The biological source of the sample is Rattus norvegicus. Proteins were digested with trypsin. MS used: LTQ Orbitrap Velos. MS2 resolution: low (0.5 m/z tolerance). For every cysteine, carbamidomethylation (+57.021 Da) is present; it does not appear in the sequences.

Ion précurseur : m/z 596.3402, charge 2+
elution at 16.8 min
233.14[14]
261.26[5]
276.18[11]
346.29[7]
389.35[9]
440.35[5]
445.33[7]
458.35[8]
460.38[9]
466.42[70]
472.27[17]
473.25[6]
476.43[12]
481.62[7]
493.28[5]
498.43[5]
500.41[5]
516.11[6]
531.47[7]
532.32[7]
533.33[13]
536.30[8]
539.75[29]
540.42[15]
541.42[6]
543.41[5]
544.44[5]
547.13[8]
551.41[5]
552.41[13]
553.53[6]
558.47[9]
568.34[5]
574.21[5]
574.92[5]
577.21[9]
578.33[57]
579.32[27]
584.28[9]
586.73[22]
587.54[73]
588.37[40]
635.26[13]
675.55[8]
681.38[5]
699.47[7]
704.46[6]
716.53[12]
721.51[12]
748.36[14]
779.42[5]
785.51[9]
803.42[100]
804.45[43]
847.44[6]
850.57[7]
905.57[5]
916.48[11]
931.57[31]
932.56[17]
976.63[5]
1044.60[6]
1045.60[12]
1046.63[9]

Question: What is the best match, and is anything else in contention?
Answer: IFKSQGAALEK
Est. probability: 0.99
Could also be: none

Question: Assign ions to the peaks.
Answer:
y(2)	276.18
y(4)	460.38
y(6)	588.37
y(7)	716.53
y(8)	803.42
y(9)	931.57
y(9)++	466.42
y(10)++	539.75
b(2)	261.26
b(4)	476.43
b(9)	916.48
b(10)	1045.60
y(7)-NH3	699.47
b(4)-H2O	458.35
a(2)	233.14
a(7)	704.46
y(3) or b(3)	389.35
b(8)-H2O or y(8)-H2O	785.51
p-H2O++	587.54
y(8) M+1	804.45
y(9) M+1	932.56
b(10) M+1	1046.63